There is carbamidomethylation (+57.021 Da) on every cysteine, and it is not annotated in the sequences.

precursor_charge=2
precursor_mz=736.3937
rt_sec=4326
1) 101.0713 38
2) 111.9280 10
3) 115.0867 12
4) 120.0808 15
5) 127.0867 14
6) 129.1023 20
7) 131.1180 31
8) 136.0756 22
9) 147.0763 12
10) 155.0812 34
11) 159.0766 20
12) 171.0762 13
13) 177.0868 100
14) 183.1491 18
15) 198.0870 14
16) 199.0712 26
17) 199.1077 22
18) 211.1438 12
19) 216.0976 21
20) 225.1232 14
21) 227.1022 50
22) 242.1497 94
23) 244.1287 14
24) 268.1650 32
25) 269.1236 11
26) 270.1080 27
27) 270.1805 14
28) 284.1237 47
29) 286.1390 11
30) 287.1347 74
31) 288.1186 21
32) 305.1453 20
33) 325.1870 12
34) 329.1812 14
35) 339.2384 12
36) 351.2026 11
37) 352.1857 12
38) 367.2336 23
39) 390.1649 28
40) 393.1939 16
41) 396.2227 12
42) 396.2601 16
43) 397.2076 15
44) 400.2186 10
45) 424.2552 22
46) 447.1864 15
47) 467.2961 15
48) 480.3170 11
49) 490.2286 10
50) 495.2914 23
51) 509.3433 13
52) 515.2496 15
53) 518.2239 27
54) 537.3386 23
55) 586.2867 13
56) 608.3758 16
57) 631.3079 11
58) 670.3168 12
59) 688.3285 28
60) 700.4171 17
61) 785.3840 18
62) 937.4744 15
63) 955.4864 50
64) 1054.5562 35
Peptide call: IGPEYAGPLGVLQSA (prob. 99%)
Formula: C67H106N16O21
Calculated monoisotopic mass: 1470.7718 Da
Precursor error: +0.7 ppm
Explained intensity: 50%
Backbone bonds with an ion: 9 of 14
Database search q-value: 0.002
Taxon: Synechococcus elongatus
Measured neutral mass: 1470.773 Da
Peptide ends: one end was not made by the enzyme
Peak assignments: [(101.07, "imm(Q)"), (136.08, "imm(Y)"), (159.08, "y2-18"), (177.09, "y2"), (268.17, "b3"), (270.18, "int. LGV"), (284.12, "int. GPE"), (287.13, "y3-18"), (288.12, "y3-17"), (305.15, "y3"), (325.19, "int. GPLG"), (329.18, "int. LQS"), (367.23, "int. PLGV"), (390.16, "int. PEY"), (397.21, "b4"), (400.22, "y4-18"), (447.19, "int. GPEY"), (480.32, "int. PLGVL"), (518.22, "int. PEYAG"), (608.38, "int. PLGVLQ"), (631.31, "b6"), (670.32, "b7-18"), (688.33, "b7"), (785.38, "b8"), (937.47, "b10-18"), (955.49, "b10"), (1054.56, "b11")]

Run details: This one is from Synechococcus elongatus PCC 7942 = FACHB-805. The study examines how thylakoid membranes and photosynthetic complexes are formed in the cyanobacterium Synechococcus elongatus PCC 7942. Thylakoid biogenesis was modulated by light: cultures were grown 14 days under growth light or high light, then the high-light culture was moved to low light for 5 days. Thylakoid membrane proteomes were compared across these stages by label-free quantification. Conditions of this sample: strain: PCC 7942; material: isolated thylakoid membranes; genotype: wild type; medium: BG11; treatment: growth light (40 µmol photons m-2 s-1); time: 14 days. The protease used was trypsin. MS instrument: Q Exactive.